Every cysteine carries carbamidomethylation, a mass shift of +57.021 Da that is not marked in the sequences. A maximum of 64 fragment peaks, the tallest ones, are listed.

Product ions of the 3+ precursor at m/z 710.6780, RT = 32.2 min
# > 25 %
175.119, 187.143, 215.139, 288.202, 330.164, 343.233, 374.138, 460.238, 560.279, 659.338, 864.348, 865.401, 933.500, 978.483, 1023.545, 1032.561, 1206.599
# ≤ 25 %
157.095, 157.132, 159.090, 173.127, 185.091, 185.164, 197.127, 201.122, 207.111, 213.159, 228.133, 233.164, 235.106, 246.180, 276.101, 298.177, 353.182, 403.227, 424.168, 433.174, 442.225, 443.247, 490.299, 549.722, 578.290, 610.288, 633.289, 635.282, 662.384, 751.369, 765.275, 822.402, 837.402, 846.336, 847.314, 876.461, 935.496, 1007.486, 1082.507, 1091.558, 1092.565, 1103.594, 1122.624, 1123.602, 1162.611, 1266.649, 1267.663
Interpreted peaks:
y2 +VK 246.180
y3 +P 343.233
y4 +F 490.299
y6 +AT 662.384
y8 +DV 876.461
y9 +G 933.500
y10 +V 1032.561
y11 +A 1103.594
y12 +Y 1266.649
b2 +M[+15.9949]Q 276.101
b7 765.275
b8 +V 864.348
b8-H2O 846.336
b8-NH3 847.314
int. AVG 228.133
Call: M[+15.9949]QSSNNSVYAVGDVATFPVK
Match confidence: high
Mods: oxidation on M1
Formula: C92H144N24O32S
Bond coverage: 11 of 19
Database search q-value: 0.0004
Protein: monodehydroascorbate reductase (NADH) (LOC104218023, A0A1U7VK36)
Protein positions: 284-303
Observed mass: 2129.012 Da
Order not shown by the fragments: M1-Q2, S3-S7, D13-V14, A15-T16, V19-K20

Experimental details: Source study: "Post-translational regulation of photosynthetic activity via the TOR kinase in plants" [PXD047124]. The sample comes from Nicotiana benthamiana. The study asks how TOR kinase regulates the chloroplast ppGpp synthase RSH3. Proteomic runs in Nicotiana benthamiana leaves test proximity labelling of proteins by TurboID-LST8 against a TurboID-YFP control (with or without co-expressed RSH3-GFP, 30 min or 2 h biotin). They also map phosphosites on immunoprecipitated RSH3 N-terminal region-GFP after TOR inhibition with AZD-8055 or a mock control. Sample conditions: material: leaf; treatment: biotin labelling; time: 2 h; extract: streptavidin enrichment of biotinylated proteins. The proteins had been digested by trypsin. Acquired on Q Exactive with HCD.